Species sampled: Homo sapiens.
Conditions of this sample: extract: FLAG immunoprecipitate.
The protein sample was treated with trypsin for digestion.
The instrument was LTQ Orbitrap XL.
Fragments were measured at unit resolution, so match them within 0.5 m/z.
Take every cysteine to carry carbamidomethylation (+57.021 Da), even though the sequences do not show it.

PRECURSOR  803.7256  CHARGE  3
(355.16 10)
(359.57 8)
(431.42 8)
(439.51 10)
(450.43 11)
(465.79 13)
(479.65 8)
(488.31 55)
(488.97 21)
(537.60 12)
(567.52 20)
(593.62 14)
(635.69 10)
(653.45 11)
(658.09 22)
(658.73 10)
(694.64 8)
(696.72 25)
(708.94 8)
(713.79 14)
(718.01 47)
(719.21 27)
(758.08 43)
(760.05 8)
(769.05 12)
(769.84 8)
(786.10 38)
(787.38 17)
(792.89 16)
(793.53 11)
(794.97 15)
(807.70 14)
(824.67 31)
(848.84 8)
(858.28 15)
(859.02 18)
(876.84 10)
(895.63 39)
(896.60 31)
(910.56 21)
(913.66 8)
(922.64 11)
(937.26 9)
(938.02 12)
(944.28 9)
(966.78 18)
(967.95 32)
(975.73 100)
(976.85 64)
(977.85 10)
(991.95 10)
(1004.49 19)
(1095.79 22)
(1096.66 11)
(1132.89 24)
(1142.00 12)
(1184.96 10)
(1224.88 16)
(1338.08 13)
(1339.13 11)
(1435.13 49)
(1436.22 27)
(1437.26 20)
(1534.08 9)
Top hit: KHRDHAMVPLEEAAQEYQEK, firm, 99%
Modified residues: none; Molecular formula: C103H161N31O34S; Precursor mass error: +0.3 ppm; Explained intensity: 49%; Backbone bonds with an ion: 10 of 19; Protein: E3 ubiquitin-protein ligase TRIM21 (TRIM21, P19474); Position in protein: 119-138; Taxon: Homo sapiens; Precursor neutral mass: 2408.155 Da
Assigned peaks: 567.52 -> y(4) | 696.72 -> y(5) | 824.67 -> y(6) | 895.63 -> y(7) | 966.78 -> y(8) | 1095.79 -> y(9) | 1224.88 -> y(10) | 1435.13 -> y(12) | 718.01 -> y(12)^2 | 1534.08 -> y(13) | 937.26 -> y(16)^2 | 537.60 -> b(4) | 876.84 -> b(7) | 975.73 -> b(8) | 593.62 -> b(10)^2 | 658.09 -> b(11)^2 | 758.08 -> b(13)^2 | 793.53 -> b(14)^2 | 713.79 -> b(12)-18^2 | 976.85 -> b(8) iso1 | 1096.66 -> y(9) iso1 | 1436.22 -> y(12) iso1